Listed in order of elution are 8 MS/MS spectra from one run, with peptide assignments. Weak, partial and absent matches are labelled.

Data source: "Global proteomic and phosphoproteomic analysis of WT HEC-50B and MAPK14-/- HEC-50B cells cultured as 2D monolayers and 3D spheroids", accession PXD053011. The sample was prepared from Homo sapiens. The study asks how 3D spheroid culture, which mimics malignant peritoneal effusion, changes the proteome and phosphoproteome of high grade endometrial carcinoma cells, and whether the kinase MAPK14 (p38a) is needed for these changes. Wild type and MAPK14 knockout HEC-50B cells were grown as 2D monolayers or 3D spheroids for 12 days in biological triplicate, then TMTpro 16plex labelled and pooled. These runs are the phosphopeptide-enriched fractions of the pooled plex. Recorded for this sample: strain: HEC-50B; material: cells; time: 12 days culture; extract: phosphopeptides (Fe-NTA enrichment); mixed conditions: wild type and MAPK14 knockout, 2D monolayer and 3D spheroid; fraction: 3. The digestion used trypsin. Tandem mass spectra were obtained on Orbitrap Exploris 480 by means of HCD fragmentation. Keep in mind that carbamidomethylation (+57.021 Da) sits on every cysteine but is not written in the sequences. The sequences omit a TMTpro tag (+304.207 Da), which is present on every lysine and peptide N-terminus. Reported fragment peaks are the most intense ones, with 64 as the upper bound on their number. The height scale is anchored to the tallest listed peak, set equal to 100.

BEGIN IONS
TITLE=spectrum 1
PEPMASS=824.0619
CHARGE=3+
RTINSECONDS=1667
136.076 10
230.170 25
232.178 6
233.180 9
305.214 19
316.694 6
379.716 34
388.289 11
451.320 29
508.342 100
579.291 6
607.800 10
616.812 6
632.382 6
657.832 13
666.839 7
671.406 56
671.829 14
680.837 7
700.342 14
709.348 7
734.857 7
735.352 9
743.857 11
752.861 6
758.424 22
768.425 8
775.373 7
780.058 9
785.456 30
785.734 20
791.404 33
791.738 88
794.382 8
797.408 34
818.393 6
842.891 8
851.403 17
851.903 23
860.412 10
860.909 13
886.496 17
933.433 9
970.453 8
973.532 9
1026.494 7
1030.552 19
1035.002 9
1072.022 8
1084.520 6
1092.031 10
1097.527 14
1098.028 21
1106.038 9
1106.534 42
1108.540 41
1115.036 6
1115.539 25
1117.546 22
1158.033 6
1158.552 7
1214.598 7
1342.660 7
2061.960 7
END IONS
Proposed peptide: GNRGS(ph)GGGGGGGGQGSTNYGK
Assignment confidence: 99%
Ions assigned:
136.076 → imm. Y
305.214 → intact tag
316.694 → b3++
379.716 → b5-H3PO4++
451.320 → y1+
508.342 → y2+
579.291 → b12-H3PO4++
607.800 → b13-H3PO4++
632.382 → b3+
671.406 → y3+
671.829 → b14-H3PO4++
700.342 → b15-H3PO4++
743.857 → b16-H3PO4++
758.424 → b5-H3PO4+
768.425 → y4-NH3+
785.456 → y4+
791.404 → p-H3PO4+++
791.738 → p-H3PO4+++ iso1
794.382 → b17-H3PO4++
818.393 → p-NH3+++
851.403 → b18-H3PO4++
851.903 → b18-H3PO4++ iso1
886.496 → y5+
970.453 → b7+
973.532 → y6+
1030.552 → y7+
1214.598 → b13-H3PO4+
1342.660 → b14-H3PO4+

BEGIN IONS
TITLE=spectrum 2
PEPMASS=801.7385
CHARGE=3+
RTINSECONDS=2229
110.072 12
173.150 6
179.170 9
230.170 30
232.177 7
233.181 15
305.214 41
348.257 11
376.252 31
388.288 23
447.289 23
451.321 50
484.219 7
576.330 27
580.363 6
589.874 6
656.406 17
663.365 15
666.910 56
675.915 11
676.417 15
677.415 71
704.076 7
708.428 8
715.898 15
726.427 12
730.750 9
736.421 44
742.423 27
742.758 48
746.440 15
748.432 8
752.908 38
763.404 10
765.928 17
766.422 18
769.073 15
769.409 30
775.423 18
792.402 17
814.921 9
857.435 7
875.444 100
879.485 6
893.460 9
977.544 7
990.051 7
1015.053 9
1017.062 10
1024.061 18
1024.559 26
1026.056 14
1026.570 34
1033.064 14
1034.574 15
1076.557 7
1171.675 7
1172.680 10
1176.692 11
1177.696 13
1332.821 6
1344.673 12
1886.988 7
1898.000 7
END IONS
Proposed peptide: AAESET(ph)PGKS(ph)PEK
Assignment confidence: 99%
Ions assigned:
305.214 → intact tag
348.257 → a1+
376.252 → b1+
447.289 → b2+
451.321 → y1+
576.330 → b3+
580.363 → y2+
589.874 → y5-H3PO4++
663.365 → b4+
666.910 → y7-H3PO4++
677.415 → y3+
715.898 → y7++
746.440 → y4-H3PO4+
769.073 → p-H3PO4+++
769.409 → p-H3PO4+++ iso1
792.402 → b5+
875.444 → b6-H3PO4+
1332.821 → y7-H3PO4+

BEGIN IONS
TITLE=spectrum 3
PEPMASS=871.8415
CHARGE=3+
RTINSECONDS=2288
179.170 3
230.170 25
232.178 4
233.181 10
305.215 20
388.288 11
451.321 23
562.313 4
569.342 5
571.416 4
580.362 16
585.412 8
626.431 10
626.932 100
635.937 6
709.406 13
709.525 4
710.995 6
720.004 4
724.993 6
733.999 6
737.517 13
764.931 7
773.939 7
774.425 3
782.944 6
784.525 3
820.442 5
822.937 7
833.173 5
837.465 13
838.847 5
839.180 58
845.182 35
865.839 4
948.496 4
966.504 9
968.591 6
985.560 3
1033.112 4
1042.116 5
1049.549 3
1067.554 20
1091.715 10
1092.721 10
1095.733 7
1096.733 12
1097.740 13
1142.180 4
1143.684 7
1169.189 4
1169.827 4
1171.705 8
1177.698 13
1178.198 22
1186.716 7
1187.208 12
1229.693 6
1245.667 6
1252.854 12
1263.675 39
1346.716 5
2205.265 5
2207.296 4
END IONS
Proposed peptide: KKT(ph)PVTEQEEK
Assignment confidence: 99%
Ions assigned:
305.215 → intact tag
451.321 → y1+
580.362 → y2+
585.412 → b2++
626.932 → b3-H3PO4++
709.406 → y3+
709.525 → a1+
724.993 → b5-H3PO4++
737.517 → b1+
820.442 → y4-NH3+
837.465 → y4+
839.180 → p-H3PO4+++
865.839 → p-H2O+++
948.496 → y5-H2O+
966.504 → y5+
968.591 → b9-H3PO4++
1033.112 → b10-H3PO4++
1049.549 → y6-H2O+
1067.554 → y6+
1169.827 → b2+
1245.667 → y8-H2O+
1252.854 → b3-H3PO4+
1263.675 → y8+
1346.716 → y9-H3PO4+

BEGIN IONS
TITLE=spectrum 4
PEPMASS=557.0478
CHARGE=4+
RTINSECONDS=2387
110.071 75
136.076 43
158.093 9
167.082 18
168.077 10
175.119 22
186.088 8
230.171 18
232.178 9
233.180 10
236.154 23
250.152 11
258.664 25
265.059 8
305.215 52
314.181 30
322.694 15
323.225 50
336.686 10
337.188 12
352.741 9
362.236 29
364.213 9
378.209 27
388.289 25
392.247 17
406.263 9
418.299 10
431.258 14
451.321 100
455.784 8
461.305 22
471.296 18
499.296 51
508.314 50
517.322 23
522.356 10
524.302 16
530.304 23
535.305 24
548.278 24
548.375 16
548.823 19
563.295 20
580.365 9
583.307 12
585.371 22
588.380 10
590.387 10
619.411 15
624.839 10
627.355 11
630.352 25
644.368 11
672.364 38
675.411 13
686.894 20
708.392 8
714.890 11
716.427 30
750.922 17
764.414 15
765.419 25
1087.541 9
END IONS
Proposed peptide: GHQQLYWS(ph)HPRK
Assignment confidence: 99%
Ions assigned:
110.071 → imm. H
136.076 → imm. Y
250.152 → b2++
305.215 → intact tag
314.181 → b3++
352.741 → y3++
362.236 → b1+
378.209 → b4++
451.321 → y1+
455.784 → y5-H3PO4++
471.296 → a2+
499.296 → b2+
548.823 → y6-H3PO4++
627.355 → b3+
630.352 → y7-H3PO4++
686.894 → y8-H3PO4++
750.922 → y9-H3PO4++

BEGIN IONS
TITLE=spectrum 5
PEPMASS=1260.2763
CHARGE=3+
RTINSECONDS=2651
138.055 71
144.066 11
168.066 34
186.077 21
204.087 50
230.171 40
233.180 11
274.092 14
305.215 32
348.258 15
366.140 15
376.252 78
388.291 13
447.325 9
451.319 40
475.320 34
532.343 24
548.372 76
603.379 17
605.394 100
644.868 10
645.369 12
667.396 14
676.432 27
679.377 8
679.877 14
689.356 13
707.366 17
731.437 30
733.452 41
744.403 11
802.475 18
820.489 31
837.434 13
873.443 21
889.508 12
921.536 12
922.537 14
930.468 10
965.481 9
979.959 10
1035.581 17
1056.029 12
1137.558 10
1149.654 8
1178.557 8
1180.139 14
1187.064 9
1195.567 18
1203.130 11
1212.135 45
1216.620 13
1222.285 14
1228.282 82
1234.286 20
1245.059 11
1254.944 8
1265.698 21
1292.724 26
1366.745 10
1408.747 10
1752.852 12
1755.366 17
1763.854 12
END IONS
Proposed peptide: AVGAQASVGSRS(ph)EGEGEAASADDGSLNTSGAGPK
Assignment confidence: 80%
Alternatives: AVGAQASVGS(ph)RSEGEGEAASADDGSLNTSGAGPK 10%
Same sequence; the site is what is uncertain.
Ions assigned (best match):
305.215 → intact tag
348.258 → a1+
376.252 → b1+
447.325 → a2+
451.319 → y1+
475.320 → b2+
532.343 → b3+
548.372 → y2+
603.379 → b4+
605.394 → y3+
644.868 → b11++
645.369 → b11++ iso1
676.432 → y4+
679.377 → b12-H3PO4++
731.437 → b5+
733.452 → y5+
802.475 → b6+
820.489 → y6+
889.508 → b7+
921.536 → y7+
965.481 → b18-H3PO4++
1035.581 → y8+
1137.558 → b22-H3PO4++
1292.724 → y11+

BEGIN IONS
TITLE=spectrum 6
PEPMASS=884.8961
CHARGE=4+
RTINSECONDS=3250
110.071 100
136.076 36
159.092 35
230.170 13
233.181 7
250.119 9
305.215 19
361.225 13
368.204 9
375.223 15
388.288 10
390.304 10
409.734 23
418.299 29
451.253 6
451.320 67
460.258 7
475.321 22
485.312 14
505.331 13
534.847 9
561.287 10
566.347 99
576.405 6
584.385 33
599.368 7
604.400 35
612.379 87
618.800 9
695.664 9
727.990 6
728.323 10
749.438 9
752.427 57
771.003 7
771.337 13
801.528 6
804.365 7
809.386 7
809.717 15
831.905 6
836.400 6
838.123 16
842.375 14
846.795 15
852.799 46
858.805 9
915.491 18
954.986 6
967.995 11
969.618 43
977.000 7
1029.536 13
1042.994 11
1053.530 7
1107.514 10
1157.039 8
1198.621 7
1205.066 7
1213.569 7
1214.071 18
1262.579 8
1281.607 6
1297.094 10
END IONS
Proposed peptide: IGHHS(ph)TSDDSSAYRS(ph)VDEVNYWDK
Assignment confidence: 25%
Alternatives: IGHHS(ph)TSDDSS(ph)AYRSVDEVNYWDK 25%; IGHHS(ph)TSDDS(ph)SAYRSVDEVNYWDK 25%; IGHHS(ph)TSDDSSAY(ph)RSVDEVNYWDK 10%
Same sequence; the site is what is uncertain.
Ions assigned (best match):
110.071 → imm. H
136.076 → imm. Y
159.092 → imm. W
305.215 → intact tag
368.204 → y3-NH3++
375.223 → b4++
390.304 → a1+
409.734 → b5-H3PO4++
418.299 → b1+
451.320 → y1+
460.258 → b6-H3PO4++
475.321 → b2+
561.287 → b8-H3PO4++
566.347 → y2+
584.385 → a3+
612.379 → b3+
618.800 → b9-H3PO4++
749.438 → b4+
752.427 → y3+
915.491 → y4+
1029.536 → y5+

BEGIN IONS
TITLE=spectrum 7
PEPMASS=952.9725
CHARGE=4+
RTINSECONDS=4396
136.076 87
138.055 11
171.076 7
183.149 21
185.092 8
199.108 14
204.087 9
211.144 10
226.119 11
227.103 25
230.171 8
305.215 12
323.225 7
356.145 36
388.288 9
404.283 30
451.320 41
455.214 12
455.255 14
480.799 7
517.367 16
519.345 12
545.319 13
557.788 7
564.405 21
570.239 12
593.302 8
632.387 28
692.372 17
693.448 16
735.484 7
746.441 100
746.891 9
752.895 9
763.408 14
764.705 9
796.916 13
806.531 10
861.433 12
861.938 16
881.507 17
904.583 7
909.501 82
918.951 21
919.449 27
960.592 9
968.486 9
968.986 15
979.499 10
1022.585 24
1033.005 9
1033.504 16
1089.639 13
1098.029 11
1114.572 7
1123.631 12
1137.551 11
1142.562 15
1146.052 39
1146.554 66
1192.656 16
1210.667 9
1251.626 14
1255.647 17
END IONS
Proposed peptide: VLDNYLTSPLPEEVDETSAEDEGVS(ph)QRK
Assignment confidence: 99%
Ions assigned:
136.076 → imm. Y
183.149 → int. PL-CO
185.092 → int. SP
199.108 → int. PE-CO
211.144 → int. PL
227.103 → int. PE
305.215 → intact tag
356.145 → int. PEE
404.283 → b1+
451.320 → y1+
455.214 → int. PEEV
480.799 → y6-H3PO4++
517.367 → b2+
545.319 → y7-H3PO4++
570.239 → int. PEEVD
735.484 → y3+
746.441 → b4+
796.916 → y12-H3PO4++
861.433 → y13-H3PO4++
861.938 → y13-H3PO4++ iso1
881.507 → a5+
909.501 → b5+
918.951 → y14-H3PO4++
919.449 → y14-H3PO4++ iso1
960.592 → y6-H3PO4+
968.486 → y15-H3PO4++
968.986 → y15-H3PO4++ iso1
1022.585 → b6+
1033.005 → y16-H3PO4++
1033.504 → y16-H3PO4++ iso1
1089.639 → y7-H3PO4+
1123.631 → b7+
1146.052 → y18-H3PO4++
1146.554 → y18-H3PO4++ iso1
1192.656 → b8-H2O+
1210.667 → b8+

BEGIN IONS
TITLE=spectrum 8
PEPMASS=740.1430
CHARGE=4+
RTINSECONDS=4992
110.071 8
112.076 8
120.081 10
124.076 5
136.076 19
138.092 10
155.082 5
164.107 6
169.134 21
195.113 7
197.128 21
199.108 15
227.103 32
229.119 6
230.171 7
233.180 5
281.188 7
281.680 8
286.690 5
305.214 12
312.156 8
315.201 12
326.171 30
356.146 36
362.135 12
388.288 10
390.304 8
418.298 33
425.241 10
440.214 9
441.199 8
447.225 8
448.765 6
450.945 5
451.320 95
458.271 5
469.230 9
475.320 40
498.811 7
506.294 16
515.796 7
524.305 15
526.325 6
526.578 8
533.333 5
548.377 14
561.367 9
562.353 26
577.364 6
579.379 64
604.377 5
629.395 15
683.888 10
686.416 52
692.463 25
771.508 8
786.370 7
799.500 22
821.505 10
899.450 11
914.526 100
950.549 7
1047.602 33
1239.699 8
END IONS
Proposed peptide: LGPGGLDPVEVYES(ph)LPEELQK
Assignment confidence: 75%
Alternatives: LGPGGLDPVEVY(ph)ESLPEELQK 20%
Same sequence; the site is what is uncertain.
Ions assigned (best match):
136.076 → imm. Y
155.082 → int. GP
169.134 → int. PV-CO
197.128 → int. PV
199.108 → int. PE-CO
227.103 → int. PE
229.119 → int. LD
281.680 → y2-NH3++
305.214 → intact tag
312.156 → int. DPV
326.171 → int. LDP
356.146 → int. PEE
390.304 → a1+
418.298 → b1+
425.241 → int. LDPV
440.214 → int. PGGLD
441.199 → int. DPVE
451.320 → y1+
469.230 → int. LPEE
475.320 → b2+
515.796 → y6-NH3++
524.305 → y6++
561.367 → y2-H2O+
562.353 → y2-NH3+
579.379 → y2+
629.395 → b4+
686.416 → b5+
692.463 → y3+
771.508 → a6+
799.500 → b6+
821.505 → y4+
914.526 → b7+
950.549 → y5+
1047.602 → y6+
1239.699 → b10+